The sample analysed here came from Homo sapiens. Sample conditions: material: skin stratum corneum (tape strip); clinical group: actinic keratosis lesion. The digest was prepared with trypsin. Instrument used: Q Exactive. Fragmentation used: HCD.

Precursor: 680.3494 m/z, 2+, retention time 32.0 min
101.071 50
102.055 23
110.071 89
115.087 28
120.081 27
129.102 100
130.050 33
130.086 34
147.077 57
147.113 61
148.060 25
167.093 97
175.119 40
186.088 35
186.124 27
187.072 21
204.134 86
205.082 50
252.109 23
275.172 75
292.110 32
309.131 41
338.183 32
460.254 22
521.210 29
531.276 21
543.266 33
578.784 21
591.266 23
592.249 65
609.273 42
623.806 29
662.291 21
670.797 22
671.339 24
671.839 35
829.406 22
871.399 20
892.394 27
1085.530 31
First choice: LGQGAH[+57.0215]HAAGQAGK
Est. probability: 0.20
Next best: LGQGAHH[+57.0215]AAGQAGK (prob. 0.15); none of these (prob. 0.65)
The doubt is over which residue is modified.
Annotation under the best match:
101.071 50 imm Q
102.055 23 ?
110.071 89 imm H
115.087 28 ?
120.081 27 ?
129.102 100 y1-H2O
130.050 33 ?
130.086 34 y1-NH3
147.077 57 ?
147.113 61 y1
148.060 25 ?
167.093 97 ?
175.119 40 ?
186.088 35 ?
186.124 27 y2-H2O
187.072 21 ?
204.134 86 y2
205.082 50 ?
252.109 23 ?
275.172 75 y3
292.110 32 ?
309.131 41 ?
338.183 32 b4-H2O
460.254 22 y5
521.210 29 ?
531.276 21 ?
543.266 33 b11++
578.784 21 b12++
591.266 23 ?
592.249 65 ?
609.273 42 ?
623.806 29 y13++
662.291 21 ?
670.797 22 ?
671.339 24 parent-H2O++
671.839 35 parent-NH3++
829.406 22 b8
871.399 20 ?
892.394 27 ?
1085.530 31 b11